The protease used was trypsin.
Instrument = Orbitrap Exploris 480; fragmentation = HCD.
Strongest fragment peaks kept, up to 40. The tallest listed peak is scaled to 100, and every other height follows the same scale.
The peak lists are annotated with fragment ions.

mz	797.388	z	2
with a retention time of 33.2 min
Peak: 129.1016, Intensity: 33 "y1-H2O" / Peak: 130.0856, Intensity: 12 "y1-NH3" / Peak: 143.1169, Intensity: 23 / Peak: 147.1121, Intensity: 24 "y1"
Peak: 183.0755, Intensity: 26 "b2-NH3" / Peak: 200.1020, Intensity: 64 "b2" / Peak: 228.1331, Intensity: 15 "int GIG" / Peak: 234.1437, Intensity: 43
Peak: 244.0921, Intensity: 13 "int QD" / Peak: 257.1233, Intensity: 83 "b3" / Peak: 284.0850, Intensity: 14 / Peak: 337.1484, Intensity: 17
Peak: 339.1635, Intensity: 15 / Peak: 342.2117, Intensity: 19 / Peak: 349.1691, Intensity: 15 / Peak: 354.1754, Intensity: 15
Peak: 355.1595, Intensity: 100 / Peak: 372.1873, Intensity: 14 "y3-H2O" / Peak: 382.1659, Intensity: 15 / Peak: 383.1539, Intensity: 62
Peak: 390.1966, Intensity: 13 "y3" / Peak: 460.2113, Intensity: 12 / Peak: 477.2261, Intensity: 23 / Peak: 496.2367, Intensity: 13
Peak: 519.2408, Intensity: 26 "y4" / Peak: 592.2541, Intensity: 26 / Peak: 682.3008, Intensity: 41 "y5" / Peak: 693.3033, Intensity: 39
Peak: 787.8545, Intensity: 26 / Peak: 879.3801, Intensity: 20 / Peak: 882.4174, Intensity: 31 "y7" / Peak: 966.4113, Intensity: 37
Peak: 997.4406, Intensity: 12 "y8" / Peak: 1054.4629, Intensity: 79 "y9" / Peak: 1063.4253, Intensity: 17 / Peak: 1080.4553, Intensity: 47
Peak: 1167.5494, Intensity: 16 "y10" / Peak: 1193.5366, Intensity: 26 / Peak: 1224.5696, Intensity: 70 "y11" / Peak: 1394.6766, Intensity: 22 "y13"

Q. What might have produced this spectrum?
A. AQGIGIGDSIYEQDK - 99%

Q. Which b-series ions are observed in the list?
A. b2 and b3.

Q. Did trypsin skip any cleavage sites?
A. No missed sites.

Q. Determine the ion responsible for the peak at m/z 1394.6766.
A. The peak at m/z 1394.6766 is y13: the last 13 residues (GIGIGDSIYEQDK), charge 1+.